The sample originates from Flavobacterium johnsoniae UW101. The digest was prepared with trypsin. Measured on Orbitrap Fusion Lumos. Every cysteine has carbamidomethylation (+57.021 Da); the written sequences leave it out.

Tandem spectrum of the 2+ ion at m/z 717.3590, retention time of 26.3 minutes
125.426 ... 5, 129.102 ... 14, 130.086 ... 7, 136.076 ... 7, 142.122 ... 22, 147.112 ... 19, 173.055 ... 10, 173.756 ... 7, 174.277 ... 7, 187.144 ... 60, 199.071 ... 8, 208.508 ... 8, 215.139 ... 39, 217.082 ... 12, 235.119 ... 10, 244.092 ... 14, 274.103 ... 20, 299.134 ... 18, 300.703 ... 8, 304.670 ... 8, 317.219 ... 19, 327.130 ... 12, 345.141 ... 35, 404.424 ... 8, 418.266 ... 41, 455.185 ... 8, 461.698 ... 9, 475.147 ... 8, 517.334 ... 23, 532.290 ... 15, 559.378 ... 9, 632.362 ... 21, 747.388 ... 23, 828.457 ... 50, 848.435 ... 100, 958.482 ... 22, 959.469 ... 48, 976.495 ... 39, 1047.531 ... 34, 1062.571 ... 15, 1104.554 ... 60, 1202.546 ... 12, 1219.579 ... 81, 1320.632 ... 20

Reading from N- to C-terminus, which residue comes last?
Lysine, K.

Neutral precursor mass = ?
Evaluating 2 × (m/z − 1.00728) gives 1432.703 Da.

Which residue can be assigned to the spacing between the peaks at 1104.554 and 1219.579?
Difference 115.025, in line with aspartate (D) (residue mass 115.027).

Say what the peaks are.
147.112 -> y1, 317.219 -> y3, 418.266 -> y4, 517.334 -> y5, 632.362 -> y6, 747.388 -> y7, 848.435 -> y8, 976.495 -> y9, 1047.531 -> y10, 1104.554 -> y11, 1219.579 -> y12, 1320.632 -> y13, 215.139 -> b2, 129.102 -> y1-H2O, 130.086 -> y1-NH3, 958.482 -> y9-H2O, 959.469 -> y9-NH3, 1202.546 -> y12-NH3, 187.144 -> a2, 173.055 -> DG internal, 199.071 -> TD-H2O internal, 217.082 -> TD internal, 244.092 -> DGA internal, 274.103 -> TDG internal, 327.130 -> QTD-H2O internal, 345.141 -> QTD internal

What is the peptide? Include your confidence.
{"ITDGAQTDDVTGLK": "99%"}